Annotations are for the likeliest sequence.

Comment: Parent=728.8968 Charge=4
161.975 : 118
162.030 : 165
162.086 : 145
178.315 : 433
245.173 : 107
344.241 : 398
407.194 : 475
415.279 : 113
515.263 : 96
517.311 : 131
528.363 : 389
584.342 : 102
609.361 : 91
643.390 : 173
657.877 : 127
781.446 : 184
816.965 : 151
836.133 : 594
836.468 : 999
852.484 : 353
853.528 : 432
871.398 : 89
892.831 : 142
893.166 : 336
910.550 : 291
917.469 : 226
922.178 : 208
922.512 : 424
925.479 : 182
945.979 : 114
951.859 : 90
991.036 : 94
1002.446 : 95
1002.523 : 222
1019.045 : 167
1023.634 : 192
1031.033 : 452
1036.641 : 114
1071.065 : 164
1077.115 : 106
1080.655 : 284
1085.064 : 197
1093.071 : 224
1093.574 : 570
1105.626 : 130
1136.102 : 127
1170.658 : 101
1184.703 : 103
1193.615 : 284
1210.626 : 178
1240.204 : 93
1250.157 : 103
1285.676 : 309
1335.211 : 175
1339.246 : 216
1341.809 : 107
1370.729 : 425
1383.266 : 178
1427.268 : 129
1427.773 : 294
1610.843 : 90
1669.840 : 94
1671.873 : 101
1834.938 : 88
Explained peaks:
- y4, 407.194
- y19^2+, 925.479
- z13, 1210.626
- z19^2+, 917.469
- z20^2+ +G, 945.979
- z21^2+ +L, 1002.523
- z22^2+ +G, 1031.033
- z24^2+ +LP, 1136.102
- z25^2+ +D, 1193.615
- z26^2+ +I, 1250.157
- z27^2+ +A, 1285.676
- z28^2+ +V, 1335.211
- z29^2+ +A, 1370.729
- b26^3+, 836.133
- c2 +RA, 245.173
- c3 +V, 344.241
- c4 +A, 415.279
- c5 +I, 528.363
- c6 +D, 643.390
- c8 +LP, 853.528
- c9 +G, 910.550
- c10 +L, 1023.634
- c11 +G, 1080.655
- c12^2+ +H, 609.361
- c15^2+ +SKE, 781.446
- c16^2+ +A, 816.965
- c17^2+ +A, 852.484
- c22^2+, 1077.115
- c23^2+ +G, 1105.626
- c28^2+, 1339.246
- c28^3+, 893.166
- c29^3+ +S, 922.178
- z17+H, 1610.843
- z19+H, 1834.938
- b26^3+ isotope, 836.468
- c29^3+ isotope, 922.512
Best hit: RAVAIDLPGLGHSKEAAAPAPIGELAPGSF
Reliability: confident
Calculated monoisotopic mass: 2911.5556 Da
Precursor error: +0.9 ppm
Matched intensity: 68%
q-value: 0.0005
Organism: Homo sapiens
Observed mass: 2911.558 Da
Residues the ladder does not order: L7-P8, S13-E15, A18-I22, E24-A26, P27-G28

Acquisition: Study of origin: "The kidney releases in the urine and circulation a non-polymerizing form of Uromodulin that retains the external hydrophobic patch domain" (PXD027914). Sampled organism(s): Homo sapiens. Peptides were produced with chymotrypsin as the protease. Ions fragmented via EThcD.